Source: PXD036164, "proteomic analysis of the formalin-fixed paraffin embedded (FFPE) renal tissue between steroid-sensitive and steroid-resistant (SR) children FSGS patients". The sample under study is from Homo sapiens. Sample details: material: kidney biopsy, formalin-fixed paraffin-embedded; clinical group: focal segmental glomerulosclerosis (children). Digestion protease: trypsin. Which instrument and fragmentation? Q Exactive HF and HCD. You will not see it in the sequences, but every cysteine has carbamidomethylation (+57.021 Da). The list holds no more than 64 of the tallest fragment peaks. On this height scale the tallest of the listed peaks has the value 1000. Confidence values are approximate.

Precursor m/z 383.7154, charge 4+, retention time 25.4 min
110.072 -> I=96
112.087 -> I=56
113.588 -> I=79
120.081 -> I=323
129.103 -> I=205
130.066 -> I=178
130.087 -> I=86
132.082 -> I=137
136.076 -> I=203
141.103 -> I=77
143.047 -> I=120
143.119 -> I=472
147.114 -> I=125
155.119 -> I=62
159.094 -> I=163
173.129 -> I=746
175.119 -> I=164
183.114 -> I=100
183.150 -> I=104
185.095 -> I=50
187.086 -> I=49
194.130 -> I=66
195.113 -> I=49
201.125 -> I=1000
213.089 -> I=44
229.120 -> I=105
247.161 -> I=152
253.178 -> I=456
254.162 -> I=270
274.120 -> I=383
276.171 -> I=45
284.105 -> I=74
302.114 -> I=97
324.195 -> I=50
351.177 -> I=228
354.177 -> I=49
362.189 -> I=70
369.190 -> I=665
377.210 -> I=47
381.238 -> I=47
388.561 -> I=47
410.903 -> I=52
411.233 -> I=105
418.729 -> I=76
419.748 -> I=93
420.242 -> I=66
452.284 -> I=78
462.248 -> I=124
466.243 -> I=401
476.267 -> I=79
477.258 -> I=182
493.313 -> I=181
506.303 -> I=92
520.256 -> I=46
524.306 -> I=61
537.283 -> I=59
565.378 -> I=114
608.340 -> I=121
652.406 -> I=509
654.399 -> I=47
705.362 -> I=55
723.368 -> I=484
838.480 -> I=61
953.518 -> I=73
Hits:
1. RPDPIDWSLK(+14.02)YK (75%)
Measured neutral mass: 1530.832 Da
Fragment annotation: 147.114 is y1; 452.284 is y3; 565.378 is y4; 652.406 is y5; 838.480 is y6; 419.748 is y6++; 953.518 is y7; 477.258 is y7++; 388.561 is y9+++; 254.162 is b2; 369.190 is b3; 185.095 is b3++; 466.243 is b4; 129.103 is y1-H2O; 130.087 is y1-NH3; 411.233 is y6-NH3++; 351.177 is b3-H2O; 506.303 is internal SLK(+14.02)Y; 112.087 is immonium R-NH3; 136.076 is immonium Y; 159.094 is immonium W